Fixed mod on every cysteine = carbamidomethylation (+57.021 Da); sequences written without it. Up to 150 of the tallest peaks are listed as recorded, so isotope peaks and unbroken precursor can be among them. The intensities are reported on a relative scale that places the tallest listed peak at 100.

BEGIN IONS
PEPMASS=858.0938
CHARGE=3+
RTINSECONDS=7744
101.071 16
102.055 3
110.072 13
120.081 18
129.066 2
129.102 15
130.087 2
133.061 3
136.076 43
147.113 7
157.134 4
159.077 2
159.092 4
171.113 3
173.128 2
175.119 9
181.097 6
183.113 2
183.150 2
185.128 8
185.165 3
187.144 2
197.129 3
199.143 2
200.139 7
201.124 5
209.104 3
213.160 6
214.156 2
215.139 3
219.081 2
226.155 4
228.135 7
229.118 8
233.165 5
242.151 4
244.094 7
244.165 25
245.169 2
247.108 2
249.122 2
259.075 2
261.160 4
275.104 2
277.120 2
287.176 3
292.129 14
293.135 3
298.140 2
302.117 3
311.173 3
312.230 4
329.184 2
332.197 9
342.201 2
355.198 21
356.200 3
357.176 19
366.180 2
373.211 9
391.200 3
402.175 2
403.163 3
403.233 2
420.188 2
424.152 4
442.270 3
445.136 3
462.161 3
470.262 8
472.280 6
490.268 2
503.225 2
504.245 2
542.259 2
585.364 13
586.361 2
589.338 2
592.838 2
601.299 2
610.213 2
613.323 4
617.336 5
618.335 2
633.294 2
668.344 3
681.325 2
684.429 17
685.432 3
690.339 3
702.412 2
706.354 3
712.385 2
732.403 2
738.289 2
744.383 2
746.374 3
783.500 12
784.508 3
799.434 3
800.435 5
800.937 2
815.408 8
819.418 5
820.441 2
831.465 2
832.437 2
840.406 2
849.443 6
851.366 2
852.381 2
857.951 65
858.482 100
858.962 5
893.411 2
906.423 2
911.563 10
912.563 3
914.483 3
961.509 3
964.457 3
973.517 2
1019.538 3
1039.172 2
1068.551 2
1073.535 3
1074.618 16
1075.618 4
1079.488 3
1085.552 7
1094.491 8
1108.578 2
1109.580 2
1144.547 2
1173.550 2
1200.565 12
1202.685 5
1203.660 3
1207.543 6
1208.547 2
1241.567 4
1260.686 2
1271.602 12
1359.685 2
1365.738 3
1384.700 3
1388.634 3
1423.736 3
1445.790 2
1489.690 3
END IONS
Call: LDQLFEM(ox)ADQYQYQVVLVEPK
Confidence: 0.99
Elemental formula: C117H178N26O37S
Calculated monoisotopic mass: 2571.2567 Da
Neutral mass: 2571.260 Da
Stretches of unproven order: L1-D2
Assigned peaks:
mz,ion
101.071,Q immonium
102.055,E immonium
120.081,F immonium
129.102,y1-H2O
130.087,y1-NH3
136.076,Y immonium
147.113,y1
185.165,internal VL-CO
199.143,internal VV
200.139,internal QV-CO
201.124,a2
213.160,internal VL
214.156,internal QL-CO
219.081,internal M(ox)A
226.155,y2-H2O
228.135,internal QV
229.118,b2
233.165,internal LF-CO
242.151,internal QL
244.094,internal DQ
244.165,y2
245.169,y2 iso1
249.122,internal FE-CO
261.160,internal LF
277.120,internal FE
292.129,internal QY
293.135,internal QY iso1
312.230,internal VVL
329.184,a3
342.201,internal LVE
355.198,y3-H2O
356.200,y3-H2O iso1
357.176,b3
373.211,y3
391.200,internal YQV
420.188,internal QYQ
424.152,internal FEM(ox)
442.270,a4
470.262,b4
472.280,y4
490.268,internal YQVV
504.245,internal DQLF
585.364,y5
589.338,a5
592.838,y10-H2O 2+
617.336,b5
618.335,b5 iso1
684.429,y6
685.432,y6 iso1
746.374,b6
783.500,y7
784.508,y7 iso1
893.411,b7
911.563,y8
912.563,y8 iso1
964.457,b8
1074.618,y9
1075.618,y9 iso1
1079.488,b9
1202.685,y10
1207.543,b10
1208.547,b10 iso1
1365.738,y11

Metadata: Organism(s): Mus musculus. The sample: genotype: wild type; material: forebrain; extract: integral membrane fraction (carbonate-extracted); time: adult. enzyme=trypsin.